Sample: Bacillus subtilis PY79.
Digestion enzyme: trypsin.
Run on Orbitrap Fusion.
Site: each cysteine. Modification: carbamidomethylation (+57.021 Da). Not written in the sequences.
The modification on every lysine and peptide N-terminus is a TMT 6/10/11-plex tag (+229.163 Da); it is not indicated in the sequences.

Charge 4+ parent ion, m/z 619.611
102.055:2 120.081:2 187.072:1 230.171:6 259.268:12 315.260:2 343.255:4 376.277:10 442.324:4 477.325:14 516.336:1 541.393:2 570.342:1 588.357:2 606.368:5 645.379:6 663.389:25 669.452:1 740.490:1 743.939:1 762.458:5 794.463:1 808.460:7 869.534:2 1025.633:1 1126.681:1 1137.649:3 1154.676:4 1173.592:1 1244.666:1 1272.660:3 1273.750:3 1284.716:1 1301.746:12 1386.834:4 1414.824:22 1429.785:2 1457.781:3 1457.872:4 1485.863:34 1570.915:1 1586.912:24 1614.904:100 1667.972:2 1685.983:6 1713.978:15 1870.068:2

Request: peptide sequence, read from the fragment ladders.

The precursor's neutral mass is 2474.415 Da, given m/z 619.611 and charge 4+.

y-ion ladder, read starting at the C-terminus, from H2O plus a proton (19.018):
y1 376.277: +357.259 = K(+229.16)
y2 477.325: +101.048 = T
y3 606.368: +129.043 = E
y4 663.389: +57.021 = G
y5 762.458: +99.069 = V
Subtract the last y ion from the whole peptide (MH+): 1712.96 = a stretch of undetermined residues

The b series is read from the N-terminus and starts from a proton (1.007):
b1 343.255: +342.248 = L/I with the terminal +229.16
b2 442.324: +99.069 = V
b3 541.393: +99.069 = V
b4 669.452: +128.059 = Q
b5 740.490: +71.038 = A
b6 869.534: +129.044 = E
b7 1025.633: +156.099 = R
b8 1154.676: +129.043 = E
b9 1301.746: +147.070 = F
b10 1414.824: +113.078 = L/I
b11 1485.863: +71.039 = A
b12 1614.904: +129.041 = E
b13 1713.978: +99.074 = V
b(n) 1870.068: +156.090 = maybe R, or G + V; order not shown
What remains between the final b ion and the whole peptide (MH+, less water)? 587.34 = a stretch of undetermined residues

The peptide that matches is IVVQAEREFLAEVVGETK, with a calculated mass of 2474.415 Da. The mass differences alone cannot distinguish L from I.

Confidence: 0.99
Peak labels:
102.055 E immonium
120.081 F immonium
187.072 GE internal
230.171 cleaved tag
315.260 a1
343.255 b1
376.277 y1
442.324 b2
477.325 y2
541.393 b3
588.357 y3-H2O
606.368 y3
645.379 y4-H2O
663.389 y4
669.452 b4
740.490 b5
762.458 y5
869.534 b6
1025.633 b7
1126.681 a8
1137.649 b8-NH3
1154.676 b8
1273.750 a9
1284.716 b9-NH3
1301.746 b9
1386.834 a10
1414.824 b10
1457.872 a11
1485.863 b11
1586.912 a12
1614.904 b12
1685.983 a13
1713.978 b13
1870.068 b15